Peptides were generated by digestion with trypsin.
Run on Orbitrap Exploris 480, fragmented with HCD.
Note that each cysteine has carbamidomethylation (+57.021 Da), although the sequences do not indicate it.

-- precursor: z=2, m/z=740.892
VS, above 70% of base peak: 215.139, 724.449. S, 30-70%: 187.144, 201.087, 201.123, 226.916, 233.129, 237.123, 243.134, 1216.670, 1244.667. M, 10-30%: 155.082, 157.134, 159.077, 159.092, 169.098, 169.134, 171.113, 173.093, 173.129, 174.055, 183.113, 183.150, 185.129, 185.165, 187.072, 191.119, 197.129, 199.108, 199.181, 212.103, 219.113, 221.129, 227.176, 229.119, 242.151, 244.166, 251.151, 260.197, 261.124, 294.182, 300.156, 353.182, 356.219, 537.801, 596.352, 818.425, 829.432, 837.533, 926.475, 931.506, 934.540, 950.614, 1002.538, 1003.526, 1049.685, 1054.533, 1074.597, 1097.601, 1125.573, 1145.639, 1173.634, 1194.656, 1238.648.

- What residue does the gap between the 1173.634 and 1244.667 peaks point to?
  Measured gap 71.033 versus residue mass 71.037: a match to alanine (A).

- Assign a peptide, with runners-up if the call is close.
  1. LELAQYREVAAFA [0.99]

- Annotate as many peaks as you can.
  215.139 is a2, 219.113 is y2-H2O, 237.123 is y2, 242.151 is internal VAA, 243.134 is b2, 300.156 is internal EVA, 356.219 is b3, 926.475 is y8, 1003.526 is b8, 1054.533 is y9, 1125.573 is y10, 1145.639 is a10, 1173.634 is b10, 1216.670 is a11, 1238.648 is y11, 1244.667 is b11

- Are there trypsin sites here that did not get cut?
  No cut occurred after R7, so the count is 1.

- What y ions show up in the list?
  y2, y8, y9, y10 and y11.

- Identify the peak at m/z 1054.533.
  m/z 1054.533 is identified as y9, representing the last 9 residues (QYREVAAFA), charge 1+.